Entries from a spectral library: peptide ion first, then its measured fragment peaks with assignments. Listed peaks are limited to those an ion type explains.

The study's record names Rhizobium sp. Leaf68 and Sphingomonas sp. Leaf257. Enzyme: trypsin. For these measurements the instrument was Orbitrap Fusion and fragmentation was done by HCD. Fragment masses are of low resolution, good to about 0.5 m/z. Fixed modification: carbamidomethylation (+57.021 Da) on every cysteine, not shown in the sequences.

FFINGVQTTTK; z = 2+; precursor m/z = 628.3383
129.16 (4) y1-H2O
147.11 (4) y1
248.16 (5) y2
267.12 (100) a2
277.11 (12) b2-H2O
295.15 (72) b2
339.22 (7) y6++
349.25 (7) y3
408.25 (3) b3
450.23 (11) y4
560.24 (3) y5-H2O
578.32 (18) y5
659.42 (4) y6-H2O
677.41 (6) y6
678.40 (4) b6
734.43 (33) y7
735.45 (5) y7 M+1
830.47 (4) y8-H2O
831.45 (9) y8-NH3
848.44 (63) y8
849.34 (10) y8 M+1
943.57 (4) y9-H2O
944.51 (7) y9-NH3
961.57 (43) y9
962.58 (9) y9 M+1
Confidence: 0.99

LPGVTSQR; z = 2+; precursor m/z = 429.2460
175.07 (8) y1
183.16 (12) a2
211.16 (6) b2
268.19 (4) b3
286.23 (2) y2-NH3
303.26 (2) y2
339.26 (4) a4
372.76 (100) y7++
390.22 (9) y3
391.14 (1) y3 M+1
491.27 (47) y4
492.24 (3) y4 M+1
590.32 (22) y5
591.17 (2) y5 M+1
629.34 (3) y6-H2O
647.38 (90) y6
648.40 (10) y6 M+1
744.41 (18) y7
745.29 (3) y7 M+1
Confidence: 0.99